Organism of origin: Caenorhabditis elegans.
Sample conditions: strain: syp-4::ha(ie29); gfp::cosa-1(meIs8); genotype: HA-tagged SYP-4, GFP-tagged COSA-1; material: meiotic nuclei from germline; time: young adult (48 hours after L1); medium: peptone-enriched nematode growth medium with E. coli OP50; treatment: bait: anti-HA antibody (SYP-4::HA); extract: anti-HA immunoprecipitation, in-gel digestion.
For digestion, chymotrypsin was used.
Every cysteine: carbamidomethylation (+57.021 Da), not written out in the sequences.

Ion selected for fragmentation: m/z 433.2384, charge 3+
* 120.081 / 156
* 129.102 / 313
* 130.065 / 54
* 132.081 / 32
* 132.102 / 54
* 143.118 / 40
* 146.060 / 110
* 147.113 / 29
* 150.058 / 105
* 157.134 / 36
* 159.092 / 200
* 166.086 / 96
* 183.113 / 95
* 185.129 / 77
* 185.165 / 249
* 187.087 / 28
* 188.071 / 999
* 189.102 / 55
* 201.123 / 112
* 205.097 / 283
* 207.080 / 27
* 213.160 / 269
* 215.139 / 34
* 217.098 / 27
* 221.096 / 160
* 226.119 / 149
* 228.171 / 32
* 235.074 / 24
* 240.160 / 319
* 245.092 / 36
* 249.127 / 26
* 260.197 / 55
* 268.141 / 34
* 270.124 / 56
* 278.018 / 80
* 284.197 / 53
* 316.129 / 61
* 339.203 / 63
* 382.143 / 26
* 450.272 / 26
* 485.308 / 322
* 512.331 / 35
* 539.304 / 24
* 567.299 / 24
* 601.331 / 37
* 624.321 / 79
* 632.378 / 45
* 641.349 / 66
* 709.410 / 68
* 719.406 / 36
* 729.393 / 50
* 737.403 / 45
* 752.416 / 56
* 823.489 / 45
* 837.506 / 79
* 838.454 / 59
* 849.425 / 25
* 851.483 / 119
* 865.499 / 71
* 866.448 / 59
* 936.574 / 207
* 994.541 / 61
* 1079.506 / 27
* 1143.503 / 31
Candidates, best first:
* VKQRPGQGLEW (confidence 90%)
PTMs: none
Mass error: -0.4 ppm
Matched intensity: 14%
Bond coverage: 4 of 10
Ions assigned: 159.092: imm. W; 187.087: y1-H2O; 205.097: y1; 228.171: b2; 316.129: y2-H2O; 339.203: b3-NH3; 512.331: b4; 823.489: a8; 851.483: b8